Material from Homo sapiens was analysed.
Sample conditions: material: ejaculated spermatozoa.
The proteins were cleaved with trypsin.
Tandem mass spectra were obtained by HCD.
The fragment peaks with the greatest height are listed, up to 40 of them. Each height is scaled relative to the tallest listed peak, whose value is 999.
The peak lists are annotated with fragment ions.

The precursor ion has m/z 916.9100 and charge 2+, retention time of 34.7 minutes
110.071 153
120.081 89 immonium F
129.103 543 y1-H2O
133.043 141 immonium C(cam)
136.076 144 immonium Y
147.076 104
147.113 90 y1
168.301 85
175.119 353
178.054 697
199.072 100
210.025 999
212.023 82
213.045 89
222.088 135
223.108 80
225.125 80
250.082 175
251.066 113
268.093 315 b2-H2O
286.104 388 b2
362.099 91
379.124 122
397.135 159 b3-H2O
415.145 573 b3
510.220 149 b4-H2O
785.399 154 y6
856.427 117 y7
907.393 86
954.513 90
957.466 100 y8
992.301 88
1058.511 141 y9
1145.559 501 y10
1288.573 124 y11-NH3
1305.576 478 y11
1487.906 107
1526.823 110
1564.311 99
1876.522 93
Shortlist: {"[+42.0106]-ENELC[+57.0215]STTAYFRGDK": "secure"}
Modifications: acetylation on the N-terminus and carbamidomethylation on C5 | Formula: C77H117N21O29S | Calculated mass: 1831.8047 Da | Precursor mass error: +0.4 ppm | Share of listed intensity explained: 50% | Protein match: Prostate and testis expressed protein 4 (PATE4, P0C8F1) | Protein positions: 47-61 | Species: Homo sapiens | Neutral mass: 1831.805 Da | Order not fixed by the main ion series: E1-N2, Y10-D14